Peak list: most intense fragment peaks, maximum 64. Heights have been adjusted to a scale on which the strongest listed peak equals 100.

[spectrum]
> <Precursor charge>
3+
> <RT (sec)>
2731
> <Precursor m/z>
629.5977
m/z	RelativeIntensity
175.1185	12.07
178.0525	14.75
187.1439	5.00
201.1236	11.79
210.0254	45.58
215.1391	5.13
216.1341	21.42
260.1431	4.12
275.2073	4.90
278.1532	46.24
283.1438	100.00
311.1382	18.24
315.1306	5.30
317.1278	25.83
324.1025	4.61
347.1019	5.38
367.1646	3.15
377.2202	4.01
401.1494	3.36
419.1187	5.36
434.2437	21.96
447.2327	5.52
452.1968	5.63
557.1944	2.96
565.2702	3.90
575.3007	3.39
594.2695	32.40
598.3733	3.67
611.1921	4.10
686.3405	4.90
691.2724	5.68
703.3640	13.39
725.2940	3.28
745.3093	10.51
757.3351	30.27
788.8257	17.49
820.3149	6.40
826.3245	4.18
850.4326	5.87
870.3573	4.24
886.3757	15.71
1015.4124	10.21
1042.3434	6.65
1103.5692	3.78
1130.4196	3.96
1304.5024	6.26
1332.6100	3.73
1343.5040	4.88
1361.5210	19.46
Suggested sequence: FYSKGEC[Carbamidomethyl]EEYC[Carbamidomethyl]GVMK - almost certain
PTMs: carbamidomethylation on C7 and carbamidomethylation on C11
Formula: C81H119N19O27S3
Precursor mass error: +1.5 ppm
Protein's organism: Salmo salar
Neutral mass: 1885.771 Da
Annotation: 216.1341: internal SK | 260.1431: y2-H2O | 278.1532: y2 | 283.1438: a2 | 311.1382: b2 | 317.1278: internal C[Carbamidomethyl]GV | 324.1025: internal YC[Carbamidomethyl] | 347.1019: internal GEC[Carbamidomethyl] | 377.2202: y3 | 434.2437: y4 | 565.2702: b5-H2O | 594.2695: y5 | 745.3093: y12(2+) | 757.3351: y6 | 788.8257: y13(2+) | 870.3573: y14(2+) | 886.3757: y7 | 1015.4124: y8 | 1304.5024: y10 | 1343.5040: y11-H2O | 1361.5210: y11

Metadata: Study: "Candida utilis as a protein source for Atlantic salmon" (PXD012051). The specimen is from Salmo salar. Sample conditions: material: blood plasma. The protease used was trypsin. Instrument for these spectra: Q Exactive.